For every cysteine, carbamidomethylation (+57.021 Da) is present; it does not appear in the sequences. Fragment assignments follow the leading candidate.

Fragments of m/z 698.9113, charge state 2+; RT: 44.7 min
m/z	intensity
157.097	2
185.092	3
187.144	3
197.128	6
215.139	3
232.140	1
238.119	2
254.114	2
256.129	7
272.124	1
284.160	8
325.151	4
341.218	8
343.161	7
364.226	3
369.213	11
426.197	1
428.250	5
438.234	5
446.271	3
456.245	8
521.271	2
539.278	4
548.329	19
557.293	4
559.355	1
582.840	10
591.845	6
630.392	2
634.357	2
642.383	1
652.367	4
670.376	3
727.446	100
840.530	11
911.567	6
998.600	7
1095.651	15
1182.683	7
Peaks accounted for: y2 +GR = 232.14 | y4 +TI = 446.27 | y5 +I = 559.36 | y6 +A = 630.39 | y7 +P = 727.45 | y7++ = 364.23 | y8 +I = 840.53 | y9 +A = 911.57 | y10 +S = 998.60 | y11 +P = 1095.65 | y11++ = 548.33 | y12 +S = 1182.68 | y12++ = 591.85 | b2 +LT = 215.14 | b6 = 557.29 | b7 +I = 670.38 | y12-H2O++ = 582.84 | b2-H2O = 197.13 | b3-H2O = 284.16 | b6-H2O = 539.28 | b7-H2O = 652.37 | a2 = 187.14 | a7 = 642.38 | SP-CO internal = 157.10 | SP internal = 185.09 | PSA-H2O internal = 238.12 | SPS-H2O internal = 254.11 | PSA internal = 256.13 | SPS internal = 272.12 | SPSA internal = 343.16 | PSAI internal = 369.21
Peptide call: LTSPSAIPAITIGR
Match confidence: 99%
Other possibilities: none in contention
PTMs: none; Molecular formula: C62H109N17O19; Monoisotopic mass: 1395.8086 Da; Precursor error: -0.4 ppm; Share of listed intensity explained: 88%; Cleavages seen: 10 of 13; Precursor neutral mass: 1395.808 Da; Order not shown by the fragments: L1-T2, T11-I12, G13-R14

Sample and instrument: Conditions of this sample: run type: standard. These are HCD spectra. The peptides are synthetic standards.